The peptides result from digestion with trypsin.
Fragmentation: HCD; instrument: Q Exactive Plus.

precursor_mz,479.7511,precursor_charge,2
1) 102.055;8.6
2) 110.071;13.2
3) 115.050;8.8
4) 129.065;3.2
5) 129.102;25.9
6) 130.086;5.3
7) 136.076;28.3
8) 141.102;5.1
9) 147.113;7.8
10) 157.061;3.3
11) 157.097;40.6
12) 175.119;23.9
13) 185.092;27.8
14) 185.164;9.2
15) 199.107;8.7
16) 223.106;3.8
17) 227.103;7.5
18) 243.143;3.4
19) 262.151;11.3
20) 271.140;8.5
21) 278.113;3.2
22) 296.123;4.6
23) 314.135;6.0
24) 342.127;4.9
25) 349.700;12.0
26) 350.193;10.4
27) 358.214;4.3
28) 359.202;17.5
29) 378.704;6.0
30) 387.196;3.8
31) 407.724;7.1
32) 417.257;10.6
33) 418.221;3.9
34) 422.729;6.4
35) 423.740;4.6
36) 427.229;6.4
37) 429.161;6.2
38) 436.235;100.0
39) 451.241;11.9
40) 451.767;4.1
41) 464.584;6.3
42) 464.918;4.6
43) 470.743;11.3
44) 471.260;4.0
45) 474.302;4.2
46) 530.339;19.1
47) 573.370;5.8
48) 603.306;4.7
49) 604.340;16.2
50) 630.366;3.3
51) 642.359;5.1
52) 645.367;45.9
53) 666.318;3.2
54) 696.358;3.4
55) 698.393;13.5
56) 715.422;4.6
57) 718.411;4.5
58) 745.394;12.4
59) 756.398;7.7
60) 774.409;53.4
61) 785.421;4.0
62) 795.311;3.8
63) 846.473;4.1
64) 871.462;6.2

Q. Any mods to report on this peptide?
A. Reportable modification: yes; a diglycine remnant of ubiquitin on K6.

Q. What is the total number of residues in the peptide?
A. Residue count: 7.

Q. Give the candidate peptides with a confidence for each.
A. SPEDLK[+114.0429]R - high

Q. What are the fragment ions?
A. 102.055 imm(E), 157.097 a2, 175.119 y1, 185.092 b2, 199.107 PE-CO internal, 227.103 PE internal, 296.123 b3-H2O, 314.135 b3, 342.127 PED internal, 378.704 y5-H2O^2+, 417.257 y2, 427.229 y6-H2O^2+, 429.161 b4, 436.235 y6^2+, 470.743 parent-H2O^2+, 530.339 y3, 645.367 y4, 756.398 y5-H2O, 774.409 y5, 871.462 y6

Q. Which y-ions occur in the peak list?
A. y1, y2, y3, y4, y5 and y6.

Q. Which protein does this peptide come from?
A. Cytochrome P450 84A1 (CYP84A1, Q42600), residues 338 to 344; it is shared, with other genes numbering 4.

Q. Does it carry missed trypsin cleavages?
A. Missed cleavages: none.

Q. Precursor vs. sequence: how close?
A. m/z (calc) = 479.7513; error = -0.3 ppm.